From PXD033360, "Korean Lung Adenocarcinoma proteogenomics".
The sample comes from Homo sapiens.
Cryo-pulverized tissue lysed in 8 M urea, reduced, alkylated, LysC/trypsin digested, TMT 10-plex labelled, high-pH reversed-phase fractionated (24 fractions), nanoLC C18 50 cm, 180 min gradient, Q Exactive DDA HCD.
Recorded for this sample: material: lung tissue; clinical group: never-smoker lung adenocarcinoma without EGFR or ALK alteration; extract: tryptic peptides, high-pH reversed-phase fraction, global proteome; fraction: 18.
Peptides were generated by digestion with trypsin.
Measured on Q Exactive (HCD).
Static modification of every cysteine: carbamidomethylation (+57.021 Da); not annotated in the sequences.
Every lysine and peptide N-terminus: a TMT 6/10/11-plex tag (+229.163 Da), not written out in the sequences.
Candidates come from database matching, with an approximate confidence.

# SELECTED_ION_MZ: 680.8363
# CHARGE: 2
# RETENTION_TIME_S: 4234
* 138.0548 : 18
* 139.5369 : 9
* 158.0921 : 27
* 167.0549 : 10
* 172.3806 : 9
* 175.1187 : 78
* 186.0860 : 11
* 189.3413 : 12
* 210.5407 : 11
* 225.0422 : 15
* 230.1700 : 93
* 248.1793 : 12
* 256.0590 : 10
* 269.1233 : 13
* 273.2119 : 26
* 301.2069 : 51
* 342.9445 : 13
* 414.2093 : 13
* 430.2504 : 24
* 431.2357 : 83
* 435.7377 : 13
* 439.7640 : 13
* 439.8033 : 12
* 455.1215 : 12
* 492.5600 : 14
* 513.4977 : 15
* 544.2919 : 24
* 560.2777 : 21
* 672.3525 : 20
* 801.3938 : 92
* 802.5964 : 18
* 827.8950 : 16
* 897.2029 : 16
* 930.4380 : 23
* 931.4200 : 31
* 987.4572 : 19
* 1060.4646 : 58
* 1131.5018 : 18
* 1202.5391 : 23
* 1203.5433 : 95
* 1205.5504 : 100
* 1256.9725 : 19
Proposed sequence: AEGGGAEEGAGAR
Confidence: very high
Close rivals: none found
Modified residues: only the fixed ones
Formula: C51[13C]4H90N17[15N]O22
Precursor mass error: -0.1 ppm
Matched intensity: 57%
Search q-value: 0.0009
From protein: Cleavage and polyadenylation specificity factor subunit 1 (CPSF1, Q10570)
Protein positions: 913-925
Residues whose order the peaks leave open: G5-A6, A10-A12
Peak annotations: tag ion = 230.1700, b(7)+ = 801.3938, y(5)+ = 431.2357, y(1)+ = 175.1187, y(12)+ = 1060.4646, b(1)+ = 301.2069, y(11)+ = 931.4200, y(1)-NH3+ = 158.0921, a(1)+ = 273.2119, b(4)+ = 544.2919, b(2)+ = 430.2504, b(8)+ = 930.4380, y(6)+ = 560.2777, b(6)+ = 672.3525, b(9)+ = 987.4572, y(5)-NH3+ = 414.2093, GGA internal = 186.0860